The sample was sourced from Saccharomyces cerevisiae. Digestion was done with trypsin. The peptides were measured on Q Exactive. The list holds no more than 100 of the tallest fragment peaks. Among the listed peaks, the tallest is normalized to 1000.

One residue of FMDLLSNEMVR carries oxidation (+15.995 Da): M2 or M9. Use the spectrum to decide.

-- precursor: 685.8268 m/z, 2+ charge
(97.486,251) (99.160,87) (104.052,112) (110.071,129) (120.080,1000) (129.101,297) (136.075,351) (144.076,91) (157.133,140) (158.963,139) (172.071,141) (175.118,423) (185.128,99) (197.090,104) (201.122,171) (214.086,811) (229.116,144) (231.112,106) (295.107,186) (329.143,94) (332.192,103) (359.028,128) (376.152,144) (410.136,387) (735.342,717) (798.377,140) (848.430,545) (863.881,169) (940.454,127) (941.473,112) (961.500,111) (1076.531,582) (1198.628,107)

Answer: M2 (FM(ox)DLLSNEMVR). Judged by y_6+ at 735.342, y_7+ at 848.430 and y_9+ at 1076.531, the fit is to M2 and not to M9.

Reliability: very high
What each peak is: Imm-M = 104.052, Imm-F = 120.080, y_1+ = 175.118, int(LS) = 201.122, int(DL) = 229.116, b_2-CH4SO+ = 231.112, b_2+ = 295.107, int(M(ox)DL) = 376.152, b_3+ = 410.136, y_6+ = 735.342, y_7+ = 848.430, y_8+ = 961.500, y_9+ = 1076.531